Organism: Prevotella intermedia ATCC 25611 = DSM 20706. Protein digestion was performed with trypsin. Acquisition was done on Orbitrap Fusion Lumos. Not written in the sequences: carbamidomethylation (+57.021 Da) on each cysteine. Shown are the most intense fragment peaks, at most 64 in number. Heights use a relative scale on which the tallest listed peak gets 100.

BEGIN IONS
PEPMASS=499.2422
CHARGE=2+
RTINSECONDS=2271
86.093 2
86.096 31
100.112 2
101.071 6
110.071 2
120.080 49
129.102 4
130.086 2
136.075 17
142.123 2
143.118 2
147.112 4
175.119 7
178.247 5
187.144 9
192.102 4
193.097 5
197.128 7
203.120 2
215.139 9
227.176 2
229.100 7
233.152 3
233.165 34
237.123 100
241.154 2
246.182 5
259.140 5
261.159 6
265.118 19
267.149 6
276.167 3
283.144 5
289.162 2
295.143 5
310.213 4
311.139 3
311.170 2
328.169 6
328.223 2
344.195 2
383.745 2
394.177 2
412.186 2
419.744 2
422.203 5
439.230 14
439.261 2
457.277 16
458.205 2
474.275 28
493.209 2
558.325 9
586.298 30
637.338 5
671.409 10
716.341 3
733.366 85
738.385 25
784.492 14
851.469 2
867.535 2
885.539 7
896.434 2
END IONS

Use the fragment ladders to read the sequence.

At charge 2+, a precursor m/z of 499.2422 gives a neutral mass of 996.470 Da.

y series, C-terminal end first, starting from the mass of water plus a proton (19.018):
y1 175.119: +156.101 = R
y2 276.167: +101.048 = T
y3 439.230: +163.063 = Y
y4 586.298: +147.068 = F
y5 733.366: +147.068 = F
y6 896.434: +163.068 = Y
Subtracting the last y ion from MH+: 101.04 = T

Stepping through the b ions from the N-terminus, beginning from a proton (1.007):
b2 265.118: +264.111 = possibly T + Y (order not shown)
b3 412.186: +147.068 = F

The matched sequence, TYFFYTR, has a theoretical mass of 996.471 Da.

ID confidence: 99%
Peak identities:
immonium F	120.08
immonium Y	136.08
y1	175.12
a2	237.12
y2-NH3	259.14
b2	265.12
int(FF-CO)	267.15
y2	276.17
int(YF-CO)	283.14
int(FF)	295.14
int(YF)	311.14
b3-H2O	394.18
b3	412.19
y3-NH3	422.20
y3	439.23
int(YFF)	458.21
y4	586.30
y5-NH3	716.34
y5	733.37
y6	896.43
Probable co-eluting peptide: ITLLTPVNK, 2+, precursor 499.82. Ions: y1 147.11, b2 215.14, b3 328.22, y4 457.28, y5 558.33, y6 671.41, y7 784.49, y8 885.54